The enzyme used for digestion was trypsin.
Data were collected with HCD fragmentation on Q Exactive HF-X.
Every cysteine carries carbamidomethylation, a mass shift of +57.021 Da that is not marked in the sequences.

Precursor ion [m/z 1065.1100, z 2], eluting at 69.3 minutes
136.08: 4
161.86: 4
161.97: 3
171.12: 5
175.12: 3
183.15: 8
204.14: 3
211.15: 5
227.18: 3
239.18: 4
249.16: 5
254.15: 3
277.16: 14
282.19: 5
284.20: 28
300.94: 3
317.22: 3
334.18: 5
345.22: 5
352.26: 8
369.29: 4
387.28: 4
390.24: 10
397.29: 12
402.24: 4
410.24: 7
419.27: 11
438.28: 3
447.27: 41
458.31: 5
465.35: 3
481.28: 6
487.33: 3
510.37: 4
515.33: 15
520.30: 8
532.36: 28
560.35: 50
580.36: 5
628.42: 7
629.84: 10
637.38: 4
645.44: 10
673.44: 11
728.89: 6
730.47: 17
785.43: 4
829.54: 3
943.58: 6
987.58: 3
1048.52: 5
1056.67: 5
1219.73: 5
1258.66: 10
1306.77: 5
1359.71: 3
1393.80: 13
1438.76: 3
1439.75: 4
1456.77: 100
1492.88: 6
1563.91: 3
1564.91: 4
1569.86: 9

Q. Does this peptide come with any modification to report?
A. No modifications to list.

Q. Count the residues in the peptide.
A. The peptide has 19 residues.

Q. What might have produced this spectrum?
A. GILYLIPTPIGNLEDMTLR (prob. 90%)

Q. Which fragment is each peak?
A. 136.08 immonium Y; 171.12 b2; 175.12 y1; 183.15 int. IP-CO; 211.15 int. IP; 227.18 int. IL; 249.16 int. LY-CO; 277.16 int. LY; 284.20 b3; 390.24 int. ILY; 419.27 a4; 447.27 b4; 520.30 y4; 532.36 a5; 560.35 b5; 629.84 y11(2+); 645.44 a6; 673.44 b6; 728.89 y13(2+); 785.43 y14(2+); 1048.52 y9; 1258.66 y11; 1359.71 y12; 1438.76 y13-H2O; 1439.75 y13-NH3; 1456.77 y13; 1569.86 y14

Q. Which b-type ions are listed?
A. b2, b3, b4, b5 and b6.

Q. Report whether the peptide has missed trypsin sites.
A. Zero missed sites.

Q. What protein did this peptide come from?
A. Ribosomal RNA small subunit methyltransferase I (rsmI, A0AAW8R5R4, Carnobacterium divergens), residues 14 to 32.